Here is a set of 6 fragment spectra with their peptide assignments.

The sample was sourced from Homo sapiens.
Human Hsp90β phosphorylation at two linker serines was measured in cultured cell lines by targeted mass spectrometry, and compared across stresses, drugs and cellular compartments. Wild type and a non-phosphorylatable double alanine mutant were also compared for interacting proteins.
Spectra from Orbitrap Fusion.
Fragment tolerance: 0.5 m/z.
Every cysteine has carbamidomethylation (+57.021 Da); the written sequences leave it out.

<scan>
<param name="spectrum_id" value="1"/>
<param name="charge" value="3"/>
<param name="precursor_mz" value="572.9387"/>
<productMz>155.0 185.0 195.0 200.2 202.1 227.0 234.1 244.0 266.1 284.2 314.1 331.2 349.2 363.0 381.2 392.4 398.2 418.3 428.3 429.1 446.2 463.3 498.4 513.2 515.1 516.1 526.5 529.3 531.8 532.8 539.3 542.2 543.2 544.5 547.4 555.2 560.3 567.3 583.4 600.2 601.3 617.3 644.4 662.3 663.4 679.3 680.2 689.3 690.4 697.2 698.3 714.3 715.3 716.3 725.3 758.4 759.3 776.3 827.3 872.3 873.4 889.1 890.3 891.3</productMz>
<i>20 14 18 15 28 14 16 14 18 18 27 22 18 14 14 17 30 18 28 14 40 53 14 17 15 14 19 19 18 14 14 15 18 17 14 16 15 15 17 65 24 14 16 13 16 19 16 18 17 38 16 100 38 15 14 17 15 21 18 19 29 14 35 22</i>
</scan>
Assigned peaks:
mz,ion
155.0,y1
284.2,y2
398.2,y3
513.2,y4
600.2,y5
714.3,y6
827.3,y7
463.3,b4
560.3,b5
689.3,b6
776.3,b7
890.3,b8
266.1,y2-H2O
381.2,y3-NH3
697.2,y6-NH3
195.0,b2-NH3
542.2,b5-H2O
543.2,b5-NH3
758.4,b7-H2O
446.2,b8^2 or b4-NH3
601.3,y5 13C
698.3,y6-NH3 13C
715.3,y6 13C
891.3,b8 13C
Best hit: NPK[+8.0142]DPESNINSDNEK[+8.0142] (secure, 99%)
PTMs: a heavy SILAC label on K3 and a heavy SILAC label on K15; Mass error: +0.6 ppm; Species: Homo sapiens; Order taken from the database: N1-D4

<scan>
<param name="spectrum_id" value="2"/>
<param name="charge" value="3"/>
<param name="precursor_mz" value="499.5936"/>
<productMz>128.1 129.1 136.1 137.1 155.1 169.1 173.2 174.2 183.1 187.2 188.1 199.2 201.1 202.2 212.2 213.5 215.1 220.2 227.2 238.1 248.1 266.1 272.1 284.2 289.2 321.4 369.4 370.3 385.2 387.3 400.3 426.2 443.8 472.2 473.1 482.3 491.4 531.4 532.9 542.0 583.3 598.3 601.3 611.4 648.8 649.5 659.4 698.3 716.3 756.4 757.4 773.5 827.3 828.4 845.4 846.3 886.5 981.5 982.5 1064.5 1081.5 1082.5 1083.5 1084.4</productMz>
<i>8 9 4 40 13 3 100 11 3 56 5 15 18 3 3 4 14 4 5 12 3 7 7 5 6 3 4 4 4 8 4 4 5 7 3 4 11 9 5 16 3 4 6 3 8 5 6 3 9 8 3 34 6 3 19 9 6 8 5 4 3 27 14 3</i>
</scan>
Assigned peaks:
mz,ion
155.1,y1
385.2,y3
472.2,y4
601.3,y5
716.3,y6
845.4,y7
981.5,y8
491.4,y8^2
1082.5,y9
542.0,y9^2
648.8,y11^2
201.1,b2
137.1,y1-H2O
266.1,y2-H2O
583.3,y5-H2O
827.3,y7-H2O
1064.5,y9-H2O
183.1,b2-H2O
173.2,a2
387.3,a4
473.1,y4 13C
828.4,y7-H2O 13C
846.3,y7 13C
982.5,y8 13C
1083.5,y9 13C
Best hit: TVTITK[+8.0142]EDESTEK[+8.0142] (secure, 99%)
PTMs: a heavy SILAC label on K6 and a heavy SILAC label on K13; Mass error: +0.1 ppm; Species: Homo sapiens; Order taken from the database: T1-V2, T3-I4, T11-E12

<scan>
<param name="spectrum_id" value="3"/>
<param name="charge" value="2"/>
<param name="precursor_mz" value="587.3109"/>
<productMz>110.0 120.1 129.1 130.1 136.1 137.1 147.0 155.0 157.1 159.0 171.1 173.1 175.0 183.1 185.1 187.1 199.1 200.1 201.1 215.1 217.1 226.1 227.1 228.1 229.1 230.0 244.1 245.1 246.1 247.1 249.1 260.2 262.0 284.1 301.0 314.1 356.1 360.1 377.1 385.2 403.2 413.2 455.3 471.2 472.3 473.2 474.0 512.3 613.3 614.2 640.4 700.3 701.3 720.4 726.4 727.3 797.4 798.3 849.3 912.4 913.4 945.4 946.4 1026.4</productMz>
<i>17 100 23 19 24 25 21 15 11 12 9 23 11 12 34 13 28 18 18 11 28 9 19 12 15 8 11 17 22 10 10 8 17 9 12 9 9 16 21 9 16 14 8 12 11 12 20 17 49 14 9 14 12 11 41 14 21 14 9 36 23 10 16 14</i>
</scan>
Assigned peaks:
mz,ion
185.1,y1
314.1,y2
413.2,y3
512.3,y4
613.3,y5
726.4,y6
797.4,y7
912.4,y8
1026.4,y9
262.0,b2
377.1,b3
244.1,b2-H2O
245.1,b2-NH3
360.1,b3-NH3
614.2,y5 13C
727.3,y6 13C
913.4,y8 13C
Best hit: FNDALTVVER[+10.0083] (secure, 99%)
PTMs: a heavy SILAC label on R10; Mass error: +0.6 ppm; Species: Homo sapiens; Order taken from the database: none

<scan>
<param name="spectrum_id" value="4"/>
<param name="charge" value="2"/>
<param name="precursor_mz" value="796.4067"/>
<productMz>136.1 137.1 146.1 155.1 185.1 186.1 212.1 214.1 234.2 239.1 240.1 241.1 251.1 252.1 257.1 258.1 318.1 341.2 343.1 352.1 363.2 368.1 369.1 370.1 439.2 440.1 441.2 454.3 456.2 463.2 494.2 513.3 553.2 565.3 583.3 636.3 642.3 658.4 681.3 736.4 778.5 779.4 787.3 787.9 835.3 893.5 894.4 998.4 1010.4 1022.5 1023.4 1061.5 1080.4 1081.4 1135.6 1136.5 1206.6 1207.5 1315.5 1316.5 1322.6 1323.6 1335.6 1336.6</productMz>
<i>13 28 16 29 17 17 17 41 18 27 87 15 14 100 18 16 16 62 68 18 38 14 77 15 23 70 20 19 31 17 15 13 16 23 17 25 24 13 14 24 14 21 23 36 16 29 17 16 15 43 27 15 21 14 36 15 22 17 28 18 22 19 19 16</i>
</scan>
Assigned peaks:
mz,ion
155.1,y1
252.1,y2
494.2,y4
565.3,y5
636.3,y6
893.5,y8
1022.5,y9
1135.6,y10
1206.6,y11
1335.6,y12
257.1,b2
137.1,y1-H2O
234.2,y2-H2O
363.2,y3-H2O
239.1,b2-H2O
240.1,b2-NH3
368.1,b3-H2O
369.1,b3-NH3
439.2,b4-H2O
440.1,b4-NH3
553.2,b5-NH3
681.3,b6-H2O
1010.4,b9-NH3
1080.4,b10-H2O
1322.6,b12-H2O
787.3,parent-H2O^2
370.1,b3-NH3 13C
441.2,b4-NH3 13C
894.4,y8 13C
1023.4,y9 13C
1136.5,y10 13C
1207.5,y11 13C
1336.6,y12 13C
Best hit: QQEALEEQAALEPK[+8.0142] (secure, 99%)
PTMs: a heavy SILAC label on K14; Mass error: +0.5 ppm; Species: Homo sapiens; Order taken from the database: E7-Q8, L11-E12

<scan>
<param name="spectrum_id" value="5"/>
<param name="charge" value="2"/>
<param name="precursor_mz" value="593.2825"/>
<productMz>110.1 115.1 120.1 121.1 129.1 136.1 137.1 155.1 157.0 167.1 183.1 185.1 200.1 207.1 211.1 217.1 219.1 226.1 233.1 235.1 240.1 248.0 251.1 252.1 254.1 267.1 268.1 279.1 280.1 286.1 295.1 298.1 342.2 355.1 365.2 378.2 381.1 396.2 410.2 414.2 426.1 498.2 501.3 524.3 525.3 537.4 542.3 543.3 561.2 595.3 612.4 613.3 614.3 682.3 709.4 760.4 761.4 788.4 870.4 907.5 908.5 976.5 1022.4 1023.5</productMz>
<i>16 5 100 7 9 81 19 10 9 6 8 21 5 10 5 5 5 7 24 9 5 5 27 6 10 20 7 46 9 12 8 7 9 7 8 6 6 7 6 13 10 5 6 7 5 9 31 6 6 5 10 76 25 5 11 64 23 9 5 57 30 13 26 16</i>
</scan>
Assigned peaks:
mz,ion
185.1,y1
286.1,y2
414.2,y3
542.3,y4
613.3,y5
760.4,y6
907.5,y7
1022.4,y8
279.1,b2
426.1,b3
167.1,y1-H2O
396.2,y3-H2O
524.3,y4-H2O
595.3,y5-H2O
251.1,a2
120.1,imm. F
543.3,y4 13C
614.3,y5 13C
761.4,y6 13C
908.5,y7 13C
1023.5,y8 13C
Best hit: YDFFAQQTR[+10.0083] (secure, 99%)
PTMs: a heavy SILAC label on R9; Mass error: +1.2 ppm; Species: Homo sapiens; Order taken from the database: none

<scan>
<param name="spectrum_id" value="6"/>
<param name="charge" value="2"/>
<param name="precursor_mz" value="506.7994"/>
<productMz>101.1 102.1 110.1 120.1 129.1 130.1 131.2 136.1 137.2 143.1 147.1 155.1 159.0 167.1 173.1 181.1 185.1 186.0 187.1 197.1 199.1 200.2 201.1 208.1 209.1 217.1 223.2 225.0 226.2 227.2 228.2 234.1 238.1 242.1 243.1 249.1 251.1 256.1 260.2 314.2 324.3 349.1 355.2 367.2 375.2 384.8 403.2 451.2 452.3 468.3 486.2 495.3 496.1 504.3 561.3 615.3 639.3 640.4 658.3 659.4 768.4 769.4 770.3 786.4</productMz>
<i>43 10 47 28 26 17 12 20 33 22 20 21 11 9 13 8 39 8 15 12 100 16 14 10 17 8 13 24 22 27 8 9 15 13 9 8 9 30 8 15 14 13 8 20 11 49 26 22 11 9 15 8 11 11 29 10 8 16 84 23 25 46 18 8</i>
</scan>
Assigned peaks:
mz,ion
155.1,y1
256.1,y2
403.2,y3
504.3,y4
561.3,y5
658.3,y6
786.4,y7
227.2,b2
355.2,b3
137.2,y1-H2O
238.1,y2-H2O
486.2,y4-H2O
640.4,y6-H2O
768.4,y7-H2O
769.4,y7-NH3
384.8,y7-H2O^2
209.1,b2-H2O
199.1,a2
120.1,imm. F
659.4,y6 13C
770.3,y7-NH3 13C
Best hit: LIQPGTFTK[+8.0142] (secure, 99%)
PTMs: a heavy SILAC label on K9; Mass error: -0.2 ppm; Species: Homo sapiens; Order taken from the database: none